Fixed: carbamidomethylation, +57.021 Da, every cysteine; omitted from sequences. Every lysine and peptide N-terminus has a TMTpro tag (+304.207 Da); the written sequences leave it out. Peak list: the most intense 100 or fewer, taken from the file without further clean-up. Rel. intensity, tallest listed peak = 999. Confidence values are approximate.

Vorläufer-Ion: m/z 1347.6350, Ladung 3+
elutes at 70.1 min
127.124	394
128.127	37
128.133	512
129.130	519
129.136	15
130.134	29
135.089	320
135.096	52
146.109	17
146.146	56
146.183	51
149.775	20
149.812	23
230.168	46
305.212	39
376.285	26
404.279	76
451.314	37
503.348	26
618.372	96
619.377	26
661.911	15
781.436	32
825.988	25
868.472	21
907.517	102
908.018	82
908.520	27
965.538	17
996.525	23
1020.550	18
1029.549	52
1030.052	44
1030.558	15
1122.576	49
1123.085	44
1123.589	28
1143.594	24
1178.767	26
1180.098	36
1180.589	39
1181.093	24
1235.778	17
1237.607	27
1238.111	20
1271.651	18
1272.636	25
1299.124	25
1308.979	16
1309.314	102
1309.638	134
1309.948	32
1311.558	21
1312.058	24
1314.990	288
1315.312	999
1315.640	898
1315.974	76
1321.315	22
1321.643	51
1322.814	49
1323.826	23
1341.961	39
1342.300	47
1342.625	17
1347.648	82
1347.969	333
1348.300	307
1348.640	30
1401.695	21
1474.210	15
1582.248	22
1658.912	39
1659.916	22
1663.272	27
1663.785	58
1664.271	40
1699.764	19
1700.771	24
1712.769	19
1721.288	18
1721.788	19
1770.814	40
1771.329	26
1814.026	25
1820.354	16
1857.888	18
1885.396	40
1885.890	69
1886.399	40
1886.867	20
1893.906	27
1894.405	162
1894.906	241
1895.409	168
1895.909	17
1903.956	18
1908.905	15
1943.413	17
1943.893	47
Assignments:
* 127.124 = reporter
* 128.127 = reporter
* 128.133 = reporter
* 129.130 = reporter
* 129.136 = reporter
* 130.134 = reporter
* 305.212 = cleaved tag
* 376.285 = a1
* 404.279 = b1
* 451.314 = y1
* 503.348 = b2
* 618.372 = b3
* 619.377 = b3 iso1
* 661.911 = y7++
* 781.436 = b4
* 825.988 = y10++
* 868.472 = b5
* 907.517 = y11++
* 908.018 = y11++ iso1
* 908.520 = y11++ iso2
* 996.525 = b6
* 1020.550 = y13-H2O++
* 1029.549 = y13++
* 1030.052 = y13++ iso1
* 1030.558 = y13++ iso2
* 1122.576 = y15++
* 1123.085 = y15++ iso1
* 1123.589 = y15++ iso2
* 1143.594 = b7
* 1178.767 = y5
* 1180.098 = y16++
* 1180.589 = y16++ iso1
* 1181.093 = y16++ iso2
* 1235.778 = y6
* 1237.607 = y17++
* 1238.111 = y17++ iso1
* 1271.651 = b8
* 1314.990 = p-H3PO4+++
* 1322.814 = y7
* 1323.826 = y7 iso1
* 1341.961 = p-NH3+++
* 1342.300 = p-NH3+++ iso1
* 1342.625 = p-NH3+++ iso2
* 1474.210 = y21-H3PO4++
* 1663.272 = y24-H3PO4++
* 1663.785 = y24-H3PO4++ iso1
* 1699.764 = b12-H3PO4
* 1700.771 = b12-H3PO4 iso1
* 1770.814 = b13-H3PO4
* 1814.026 = y11
Sequences that fit:
  VVDYSQFQES[Phospho]DDADEDYGRDSGPPTKK, 99%
Mods: phosphorylation on S10
Formula: C153[13C]21H266N37[15N]6O64P
Share of listed intensity explained: 40%
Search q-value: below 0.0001
Protein match: Nuclear ubiquitous casein and cyclin-dependent kinase substrate 1 (NUCKS1, Q9H1E3)
Location: 10-36
Measured neutral mass: 4039.883 Da
Order not shown by the fragments: E9-S10, A13-D14, E15-D16, G18-D20, P23-K26

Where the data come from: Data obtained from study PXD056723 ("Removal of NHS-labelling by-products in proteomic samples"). Organisms in this study: Homo sapiens and Bos taurus. Conditions of this sample: strain: Expi293; material: cell line tryptic peptides; treatment: pooled quench conditions; extract: phosphopeptide enriched (Zr IMAC); pooled channels: Tris, hydroxylamine, methylamine quench. Digestion protease: trypsin. Recorded with HCD fragmentation (instrument: Orbitrap Ascend).